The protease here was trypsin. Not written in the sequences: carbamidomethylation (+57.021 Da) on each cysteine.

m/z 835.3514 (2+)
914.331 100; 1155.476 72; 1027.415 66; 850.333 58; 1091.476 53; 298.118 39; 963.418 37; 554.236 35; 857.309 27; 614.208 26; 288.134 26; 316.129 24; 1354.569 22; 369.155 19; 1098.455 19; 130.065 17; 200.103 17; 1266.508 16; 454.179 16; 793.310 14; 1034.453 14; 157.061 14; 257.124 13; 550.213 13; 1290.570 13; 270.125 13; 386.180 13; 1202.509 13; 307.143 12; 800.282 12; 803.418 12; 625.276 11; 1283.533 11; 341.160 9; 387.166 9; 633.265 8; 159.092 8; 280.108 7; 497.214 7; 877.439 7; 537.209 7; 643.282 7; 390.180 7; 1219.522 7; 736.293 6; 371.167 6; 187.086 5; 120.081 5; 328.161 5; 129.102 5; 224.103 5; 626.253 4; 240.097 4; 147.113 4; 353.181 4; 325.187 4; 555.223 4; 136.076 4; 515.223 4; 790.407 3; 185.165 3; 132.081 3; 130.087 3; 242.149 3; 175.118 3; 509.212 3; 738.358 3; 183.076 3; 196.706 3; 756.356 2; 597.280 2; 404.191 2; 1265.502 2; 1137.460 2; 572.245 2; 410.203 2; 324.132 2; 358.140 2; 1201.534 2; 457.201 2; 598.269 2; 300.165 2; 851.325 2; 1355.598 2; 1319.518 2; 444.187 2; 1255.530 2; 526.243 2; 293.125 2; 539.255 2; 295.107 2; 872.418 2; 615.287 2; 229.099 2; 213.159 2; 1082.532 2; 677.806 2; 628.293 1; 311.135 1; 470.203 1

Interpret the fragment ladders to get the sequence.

Neutral mass 1668.688 Da (precursor m/z 835.3514, 2+).

The y ladder begins at 19.018 (water plus a proton) and is read from the C-terminus:
y1 147.113: +128.095 = K
y2 307.143: +160.030 = C(+57.02)
y3 454.179: +147.036 = M(+15.99)
y4 614.208: +160.029 = C(+57.02)
y5 800.282: +186.074 = W
y6 857.309: +57.027 = G
y7 914.331: +57.022 = G
y8 1027.415: +113.084 = L/I
y9 1098.455: +71.040 = A
y10 1155.476: +57.021 = G
y11 1283.533: +128.057 = Q
y12 1354.569: +71.036 = A
Spacing between the final y ion and MH+: 315.13 = a gap consistent with E + W

Reading from the N-terminal end, the b series starts at a proton (1.007):
b2 316.129: +315.122 = a gap consistent with E + W
b3 387.166: +71.037 = A
b4 515.223: +128.057 = Q
b5 572.245: +57.022 = G
b6 643.282: +71.037 = A

Together the steps give (315.122 Da)AQGALGGWCM[+15.9949]CK, with each open stretch written as its mass. Mass does not tell L from I, so L stands for either.

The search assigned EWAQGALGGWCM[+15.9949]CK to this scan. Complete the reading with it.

315.122: EW, 315.122 by calculation
Its calculated mass is 1668.685 Da, and the precursor gives 1668.688.

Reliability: confident, 99%
Fragment matches:
mz,ion
147.113,y1 +K
307.143,y2 +C
454.179,y3 +M[+15.9949]
614.208,y4 +C
800.282,y5 +W
857.309,y6 +G
914.331,y7 +G
1027.415,y8 +L
1098.455,y9 +A
1155.476,y10 +G
1283.533,y11 +Q
1354.569,y12 +A
316.129,b2 +EW
387.166,b3 +A
515.223,b4 +Q
572.245,b5 +G
643.282,b6 +A
129.102,y1-H2O
130.087,y1-NH3
390.180,y3-CH4SO
550.213,y4-CH4SO
736.293,y5-CH4SO
793.310,y6-CH4SO
850.333,y7-CH4SO
963.418,y8-CH4SO
1034.453,y9-CH4SO
1091.476,y10-CH4SO
1266.508,y11-NH3
1290.570,y12-CH4SO
298.118,b2-H2O
369.155,b3-H2O
497.214,b4-H2O
554.236,b5-H2O
555.223,b5-NH3
625.276,b6-H2O
626.253,b6-NH3
738.358,b7-H2O
288.134,a2
615.287,a6
200.103,internal-AQ
242.149,internal-GAL
257.124,internal-AQG
328.161,internal-AQGA
386.180,internal-WAQ
159.092,imm(W)